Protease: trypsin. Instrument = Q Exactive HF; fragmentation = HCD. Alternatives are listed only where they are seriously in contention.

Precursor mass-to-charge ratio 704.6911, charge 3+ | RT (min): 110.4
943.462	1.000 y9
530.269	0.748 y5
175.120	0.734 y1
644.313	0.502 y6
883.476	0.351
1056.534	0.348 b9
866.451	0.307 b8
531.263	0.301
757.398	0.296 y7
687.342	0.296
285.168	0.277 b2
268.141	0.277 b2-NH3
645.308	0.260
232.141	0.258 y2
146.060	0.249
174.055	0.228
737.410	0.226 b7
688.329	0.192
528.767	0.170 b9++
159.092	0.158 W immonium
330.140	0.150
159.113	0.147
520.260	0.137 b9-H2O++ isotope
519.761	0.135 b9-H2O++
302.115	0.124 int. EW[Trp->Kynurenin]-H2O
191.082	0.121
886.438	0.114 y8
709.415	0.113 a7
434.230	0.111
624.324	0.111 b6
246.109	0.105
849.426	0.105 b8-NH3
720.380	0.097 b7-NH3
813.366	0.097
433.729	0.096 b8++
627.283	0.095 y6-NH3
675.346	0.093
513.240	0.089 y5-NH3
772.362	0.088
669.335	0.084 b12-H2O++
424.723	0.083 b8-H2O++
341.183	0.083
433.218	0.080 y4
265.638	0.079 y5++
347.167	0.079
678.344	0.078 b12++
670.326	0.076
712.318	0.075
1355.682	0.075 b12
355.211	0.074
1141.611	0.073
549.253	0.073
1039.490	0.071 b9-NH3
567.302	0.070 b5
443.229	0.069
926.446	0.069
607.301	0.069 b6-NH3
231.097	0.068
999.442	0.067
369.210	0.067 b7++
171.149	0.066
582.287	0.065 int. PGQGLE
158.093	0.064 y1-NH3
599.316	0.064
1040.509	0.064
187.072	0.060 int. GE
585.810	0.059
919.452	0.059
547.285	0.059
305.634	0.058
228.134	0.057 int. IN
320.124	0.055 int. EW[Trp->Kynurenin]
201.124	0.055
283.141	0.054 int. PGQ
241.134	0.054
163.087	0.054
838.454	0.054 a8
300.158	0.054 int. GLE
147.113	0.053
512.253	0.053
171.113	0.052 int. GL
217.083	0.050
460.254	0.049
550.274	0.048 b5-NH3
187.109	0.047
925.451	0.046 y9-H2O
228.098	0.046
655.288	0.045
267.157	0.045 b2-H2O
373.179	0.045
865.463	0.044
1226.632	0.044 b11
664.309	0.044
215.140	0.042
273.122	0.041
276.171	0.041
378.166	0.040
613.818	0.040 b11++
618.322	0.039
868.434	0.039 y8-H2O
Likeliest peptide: QRPGQGLEW[Trp->Kynurenin]IGEINPSNGR
Match probability: 90%
Modified residues: oxidation to kynurenine on W9
Formula: C89H142N30O30
Calculated mass: 2111.0508 Da
Error: +0.3 ppm
Matched intensity: 62%
Neutral mass: 2111.051 Da